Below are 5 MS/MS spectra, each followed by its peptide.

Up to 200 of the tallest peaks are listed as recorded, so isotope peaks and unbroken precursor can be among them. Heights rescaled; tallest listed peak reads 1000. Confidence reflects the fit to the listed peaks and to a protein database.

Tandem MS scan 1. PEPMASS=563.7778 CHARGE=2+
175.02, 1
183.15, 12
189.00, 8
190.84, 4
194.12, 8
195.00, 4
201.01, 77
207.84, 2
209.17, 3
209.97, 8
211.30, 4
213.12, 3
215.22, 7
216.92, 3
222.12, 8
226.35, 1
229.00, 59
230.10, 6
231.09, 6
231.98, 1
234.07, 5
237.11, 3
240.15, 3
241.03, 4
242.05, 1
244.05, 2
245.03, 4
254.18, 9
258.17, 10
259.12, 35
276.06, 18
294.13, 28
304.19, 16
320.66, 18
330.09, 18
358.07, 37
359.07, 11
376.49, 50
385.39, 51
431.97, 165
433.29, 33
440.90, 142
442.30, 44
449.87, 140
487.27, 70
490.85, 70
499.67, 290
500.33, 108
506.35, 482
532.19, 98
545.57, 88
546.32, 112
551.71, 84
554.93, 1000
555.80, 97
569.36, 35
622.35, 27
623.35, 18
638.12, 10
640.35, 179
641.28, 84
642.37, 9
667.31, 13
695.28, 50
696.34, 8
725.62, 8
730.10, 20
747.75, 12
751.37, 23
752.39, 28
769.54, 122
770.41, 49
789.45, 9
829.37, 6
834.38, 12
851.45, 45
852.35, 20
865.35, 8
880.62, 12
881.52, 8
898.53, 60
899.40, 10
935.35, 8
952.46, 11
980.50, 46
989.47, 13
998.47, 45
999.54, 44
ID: DLEEAHREK 0.99
Error: -0.4 ppm
Matched intensity: 63%
Backbone bonds with an ion: 8 of 8
Order not fixed by the main ion series: none
Identified fragments: {"554.93": "prec-H2O^2", "506.35": "y8^2", "640.35": "y5", "440.90": "y7-H2O^2", "449.87": "y7^2", "769.54": "y6", "641.28": "y5 M+1", "201.01": "a2", "487.27": "b4", "898.53": "y7", "229.00": "b2", "385.39": "y6^2", "695.28": "b6", "770.41": "y6 M+1", "980.50": "b8", "851.45": "b7", "358.07": "b3", "569.36": "y4", "259.12": "y2-NH3", "752.39": "y6-NH3", "622.35": "y5-H2O", "751.37": "y6-H2O", "852.35": "b7 M+1", "359.07": "b3 M+1", "899.40": "y7 M+1", "696.34": "b6 M+1"}

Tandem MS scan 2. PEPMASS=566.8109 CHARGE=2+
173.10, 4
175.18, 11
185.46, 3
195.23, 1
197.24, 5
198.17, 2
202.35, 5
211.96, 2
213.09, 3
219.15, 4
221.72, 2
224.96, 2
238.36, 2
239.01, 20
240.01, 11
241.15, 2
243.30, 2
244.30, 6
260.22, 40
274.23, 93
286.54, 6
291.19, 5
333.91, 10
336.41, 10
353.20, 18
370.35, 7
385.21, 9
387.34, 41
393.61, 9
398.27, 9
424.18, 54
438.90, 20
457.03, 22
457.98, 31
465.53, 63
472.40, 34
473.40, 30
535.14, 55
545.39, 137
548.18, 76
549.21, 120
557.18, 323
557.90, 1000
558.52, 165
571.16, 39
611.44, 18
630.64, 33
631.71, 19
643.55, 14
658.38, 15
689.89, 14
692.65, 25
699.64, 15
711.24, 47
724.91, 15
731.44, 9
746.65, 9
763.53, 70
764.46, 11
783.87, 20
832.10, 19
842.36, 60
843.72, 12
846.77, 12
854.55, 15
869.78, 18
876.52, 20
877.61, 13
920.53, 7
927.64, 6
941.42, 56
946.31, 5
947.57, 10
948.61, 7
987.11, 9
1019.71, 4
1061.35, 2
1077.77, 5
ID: QQIAM[+15.9949]SAIVR 0.99
Error: +0.2 ppm
Matched intensity: 51%
Backbone bonds with an ion: 5 of 9
Order not fixed by the main ion series: A4-M5, S6-A7, V9-R10
Identified fragments: {"557.90": "prec-H2O^2", "545.39": "y5", "274.23": "y2", "763.53": "y7", "842.36": "b8-NH3", "941.42": "b9-NH3", "424.18": "b4-NH3", "387.34": "y3", "571.16": "b5-NH3", "876.52": "y8", "877.61": "y8 M+1", "764.46": "y7 M+1"}

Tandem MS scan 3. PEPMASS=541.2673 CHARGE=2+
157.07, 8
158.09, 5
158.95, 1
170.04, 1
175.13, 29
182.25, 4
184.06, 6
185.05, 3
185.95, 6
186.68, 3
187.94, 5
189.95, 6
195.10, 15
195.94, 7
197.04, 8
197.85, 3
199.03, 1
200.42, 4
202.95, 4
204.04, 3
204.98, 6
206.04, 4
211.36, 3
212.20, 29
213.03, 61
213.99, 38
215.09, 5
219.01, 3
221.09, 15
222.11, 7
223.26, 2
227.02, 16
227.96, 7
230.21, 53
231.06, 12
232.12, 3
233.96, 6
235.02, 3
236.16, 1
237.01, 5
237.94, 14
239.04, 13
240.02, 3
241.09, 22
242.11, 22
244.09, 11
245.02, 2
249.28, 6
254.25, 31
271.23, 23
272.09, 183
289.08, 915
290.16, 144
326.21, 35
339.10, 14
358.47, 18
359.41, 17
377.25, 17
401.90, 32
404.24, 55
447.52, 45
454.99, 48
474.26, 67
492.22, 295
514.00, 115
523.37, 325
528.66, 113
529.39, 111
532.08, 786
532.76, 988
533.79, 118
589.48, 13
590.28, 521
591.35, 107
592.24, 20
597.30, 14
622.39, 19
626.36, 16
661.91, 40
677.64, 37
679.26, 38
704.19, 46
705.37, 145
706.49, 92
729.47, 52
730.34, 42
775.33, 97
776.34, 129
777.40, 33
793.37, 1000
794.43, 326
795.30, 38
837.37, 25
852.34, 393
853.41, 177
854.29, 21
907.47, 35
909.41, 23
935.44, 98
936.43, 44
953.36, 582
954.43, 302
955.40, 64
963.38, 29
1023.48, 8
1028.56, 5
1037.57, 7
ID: KTFDSVDNR 0.99
Error: +0.1 ppm
Matched intensity: 67%
Backbone bonds with an ion: 7 of 8
Order not fixed by the main ion series: S5-V6
Identified fragments: {"793.37": "b7", "289.08": "y2", "532.08": "prec-H2O^2", "953.36": "y8", "590.28": "y5", "852.34": "y7", "794.43": "b7 M+1", "954.43": "y8 M+1", "492.22": "b4", "272.09": "y2-NH3", "853.41": "y7 M+1", "705.37": "y6", "776.34": "b7-NH3", "591.35": "y5 M+1", "935.44": "y8-H2O", "775.33": "b7-H2O", "474.26": "b4-H2O", "213.03": "b2-NH3", "404.24": "y3", "230.21": "b2", "907.47": "b8", "777.40": "b7-NH3 M+1", "175.13": "y1", "212.20": "b2-H2O"}

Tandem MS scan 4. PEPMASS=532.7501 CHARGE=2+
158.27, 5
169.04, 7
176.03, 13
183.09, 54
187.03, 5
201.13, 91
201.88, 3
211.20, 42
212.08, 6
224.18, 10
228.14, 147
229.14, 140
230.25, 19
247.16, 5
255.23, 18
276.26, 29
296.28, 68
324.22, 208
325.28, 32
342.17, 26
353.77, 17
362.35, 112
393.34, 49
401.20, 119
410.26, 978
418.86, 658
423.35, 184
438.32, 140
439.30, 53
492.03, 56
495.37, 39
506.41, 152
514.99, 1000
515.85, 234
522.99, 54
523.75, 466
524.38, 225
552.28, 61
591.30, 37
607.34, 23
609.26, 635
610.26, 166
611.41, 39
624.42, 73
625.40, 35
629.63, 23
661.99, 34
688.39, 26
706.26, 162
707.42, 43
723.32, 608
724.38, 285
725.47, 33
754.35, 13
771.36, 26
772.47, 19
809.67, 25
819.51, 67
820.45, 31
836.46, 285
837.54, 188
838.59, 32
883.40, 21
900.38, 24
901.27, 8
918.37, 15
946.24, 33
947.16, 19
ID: EVLNGEM[+15.9949]EK 0.99
Error: +0.1 ppm
Matched intensity: 55%
Backbone bonds with an ion: 6 of 8
Order not fixed by the main ion series: E1-V2, E8-K9
Identified fragments: {"418.86": "y7^2", "609.26": "y5", "723.32": "y6", "523.75": "prec-H2O^2", "836.46": "y7", "724.38": "y6 M+1", "324.22": "b3-H2O", "837.54": "y7 M+1", "423.35": "y3", "610.26": "y5 M+1", "706.26": "y6-NH3", "438.32": "b4-H2O", "229.14": "b2", "362.35": "y6^2", "201.13": "a2", "624.42": "b6-H2O", "552.28": "y4", "707.42": "y6-NH3 M+1", "211.20": "b2-H2O", "495.37": "b5-H2O", "591.30": "y5-H2O", "276.26": "y2", "771.36": "b7-H2O", "342.17": "b3", "900.38": "b8-H2O", "901.27": "b8-H2O M+1"}

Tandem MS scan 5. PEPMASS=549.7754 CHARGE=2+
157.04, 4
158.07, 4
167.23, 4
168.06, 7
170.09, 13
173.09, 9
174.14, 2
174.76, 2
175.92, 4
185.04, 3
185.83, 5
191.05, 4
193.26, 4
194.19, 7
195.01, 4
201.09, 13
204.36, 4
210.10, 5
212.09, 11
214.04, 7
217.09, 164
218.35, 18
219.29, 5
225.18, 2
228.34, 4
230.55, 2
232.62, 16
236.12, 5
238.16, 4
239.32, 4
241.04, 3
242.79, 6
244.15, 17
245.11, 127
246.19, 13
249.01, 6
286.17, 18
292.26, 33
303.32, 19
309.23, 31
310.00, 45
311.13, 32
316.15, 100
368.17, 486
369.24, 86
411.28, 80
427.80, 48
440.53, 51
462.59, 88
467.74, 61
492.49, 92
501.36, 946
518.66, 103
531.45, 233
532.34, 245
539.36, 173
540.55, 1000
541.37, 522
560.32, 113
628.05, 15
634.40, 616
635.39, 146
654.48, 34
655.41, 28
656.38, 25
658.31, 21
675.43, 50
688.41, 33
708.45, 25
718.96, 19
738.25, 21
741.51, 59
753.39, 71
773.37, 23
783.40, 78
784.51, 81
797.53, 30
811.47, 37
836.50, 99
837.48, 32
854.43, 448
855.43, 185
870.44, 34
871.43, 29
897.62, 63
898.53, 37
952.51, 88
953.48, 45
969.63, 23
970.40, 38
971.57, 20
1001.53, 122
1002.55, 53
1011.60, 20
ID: PFAEDKTYK 0.99
Error: -2.8 ppm
Matched intensity: 52%
Backbone bonds with an ion: 7 of 8
Order not fixed by the main ion series: T7-Y8
Identified fragments: {"540.55": "prec-H2O^2", "501.36": "y8^2", "854.43": "y7", "855.43": "y7 M+1", "539.36": "y4", "217.09": "a2", "245.11": "b2", "1001.53": "y8", "560.32": "b5", "316.15": "b3", "836.50": "y7-H2O", "492.49": "y8-H2O^2", "952.51": "b8", "411.28": "y3", "783.40": "y6", "1002.55": "y8 M+1", "427.80": "y7^2", "953.48": "b8 M+1", "654.48": "y5", "688.41": "b6", "292.26": "y2-H2O"}

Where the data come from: Taxonomy: Homo sapiens. Proteins were proteolysed with trypsin. Expect fragment mass errors of up to 0.5 m/z.